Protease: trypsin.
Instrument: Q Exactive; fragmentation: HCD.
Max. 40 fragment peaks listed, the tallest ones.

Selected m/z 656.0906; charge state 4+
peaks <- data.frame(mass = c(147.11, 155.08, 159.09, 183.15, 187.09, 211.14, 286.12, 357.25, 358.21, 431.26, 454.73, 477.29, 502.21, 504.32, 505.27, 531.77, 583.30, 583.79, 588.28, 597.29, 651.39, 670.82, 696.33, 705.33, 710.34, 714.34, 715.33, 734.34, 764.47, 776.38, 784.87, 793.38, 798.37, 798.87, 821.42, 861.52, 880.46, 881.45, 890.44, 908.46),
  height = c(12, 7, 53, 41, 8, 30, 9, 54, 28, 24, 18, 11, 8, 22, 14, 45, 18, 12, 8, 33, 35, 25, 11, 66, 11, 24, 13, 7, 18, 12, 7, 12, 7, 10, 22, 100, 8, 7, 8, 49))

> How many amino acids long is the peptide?
It has 22 residues.

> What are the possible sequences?
SIRPETHSPGMFSWFPIFFPIK
Conf.: very high
Close rivals: none

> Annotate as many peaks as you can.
{"y7": 861.52, "b13-H2O 2+": 705.33, "y3": 357.25, "imm W": 159.09, "b8": 908.46, "b10 2+": 531.77, "int PI-CO": 183.15, "y5": 651.39, "b11 2+": 597.29, "int PI": 211.14, "int FPI": 358.21, "b12 2+": 670.82, "b13 2+": 714.34, "y7 2+": 431.26, "y4": 504.32, "b7": 821.42, "b8 2+": 454.73, "y6": 764.47, "y1": 147.11, "b14-H2O 2+ isotope": 798.87, "int PGM": 286.12, "a8": 880.46, "b11-H2O 2+": 588.28, "b8-H2O": 890.44, "int PG": 155.08, "b14-H2O 2+": 798.37}

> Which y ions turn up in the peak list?
y1, y3, y4, y5, y6 and y7.

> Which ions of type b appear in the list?
b7, b8, b10, b11, b12 and b13.

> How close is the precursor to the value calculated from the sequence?
Theoretical m/z 656.0898; mass error +1.2 ppm.